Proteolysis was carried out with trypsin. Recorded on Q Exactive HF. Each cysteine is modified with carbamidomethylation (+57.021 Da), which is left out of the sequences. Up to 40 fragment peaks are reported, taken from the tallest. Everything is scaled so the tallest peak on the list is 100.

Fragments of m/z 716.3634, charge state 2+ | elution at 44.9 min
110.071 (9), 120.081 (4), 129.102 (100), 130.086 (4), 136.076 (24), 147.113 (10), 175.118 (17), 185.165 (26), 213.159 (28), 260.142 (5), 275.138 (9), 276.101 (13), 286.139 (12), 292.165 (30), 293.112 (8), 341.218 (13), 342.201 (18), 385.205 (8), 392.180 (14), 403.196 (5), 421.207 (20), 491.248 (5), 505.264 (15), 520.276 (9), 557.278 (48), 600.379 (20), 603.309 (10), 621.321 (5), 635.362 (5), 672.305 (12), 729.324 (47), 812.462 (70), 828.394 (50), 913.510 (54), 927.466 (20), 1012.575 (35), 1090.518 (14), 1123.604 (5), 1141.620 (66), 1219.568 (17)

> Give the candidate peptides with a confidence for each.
{"LVEYVVGDGPNNR": "99%"}

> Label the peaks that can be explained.
m/z 175.118: y1
m/z 557.278: y5
m/z 672.305: y6
m/z 729.324: y7
m/z 828.394: y8
m/z 927.466: y9
m/z 1090.518: y10
m/z 1219.568: y11
m/z 213.159: b2
m/z 342.201: b3
m/z 505.264: b4
m/z 185.165: a2
m/z 392.180: internal VEY
m/z 491.248: internal VEYV
m/z 136.076: immonium Y
Probably mixed in: YKEVTPDIQALR, 2+, precursor 716.89. Ions: b2 292.165, b3 421.207, b4 520.276, y5 600.379, b5 621.321, y7 812.462, y8 913.510, y9 1012.575, y10 1141.620